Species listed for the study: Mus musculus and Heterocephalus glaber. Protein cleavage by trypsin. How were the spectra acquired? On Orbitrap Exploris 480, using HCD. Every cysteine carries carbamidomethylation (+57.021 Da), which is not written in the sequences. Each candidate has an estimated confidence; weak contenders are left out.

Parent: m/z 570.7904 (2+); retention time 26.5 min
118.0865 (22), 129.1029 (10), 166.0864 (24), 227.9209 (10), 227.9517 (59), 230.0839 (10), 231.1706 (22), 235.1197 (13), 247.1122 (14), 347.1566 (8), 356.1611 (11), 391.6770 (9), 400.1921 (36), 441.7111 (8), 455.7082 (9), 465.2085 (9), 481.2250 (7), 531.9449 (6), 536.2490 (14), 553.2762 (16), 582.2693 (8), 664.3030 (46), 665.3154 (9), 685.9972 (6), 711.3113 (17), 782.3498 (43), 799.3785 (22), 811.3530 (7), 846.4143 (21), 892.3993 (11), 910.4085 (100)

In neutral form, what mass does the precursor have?
1139.566 Da, the result of (m/z minus 1.00728) times 2.

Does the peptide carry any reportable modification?
Yes. To report: oxidation on M2.

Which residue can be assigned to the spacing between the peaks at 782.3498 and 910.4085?
For a gap of 128.0587, the match is glutamine (Q), with residue mass 128.0586.

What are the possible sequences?
1. VM(ox)PHTEAQIV [firm]

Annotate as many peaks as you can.
y1 118.09
y2 231.17
b2 247.11
b4 481.23
b5 582.27
b6 711.31
b6²⁺ 356.16
b7 782.35
b7²⁺ 391.68
b8 910.41
b8²⁺ 455.71
b6-H2O²⁺ 347.16
b8-CH4SO 846.41
b8-H2O 892.40
internal-PH 235.12
internal-PHTE 465.21
internal-PHTEA 536.25
internal-PHTEAQ 664.30

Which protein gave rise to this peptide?
Medium-chain acyl-CoA ligase ACSF2, mitochondrial (Acsf2, A0AAX6PVR7, Heterocephalus glaber), residues 436 to 445 (other genes whose proteins hold it: 1).

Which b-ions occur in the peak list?
b2, b4, b5, b6, b7 and b8.

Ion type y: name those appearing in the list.
y1 and y2.

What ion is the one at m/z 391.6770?
The signal at m/z 391.6770 is annotated b7²⁺: the first 7 residues (VMPHTEA), charge 2+.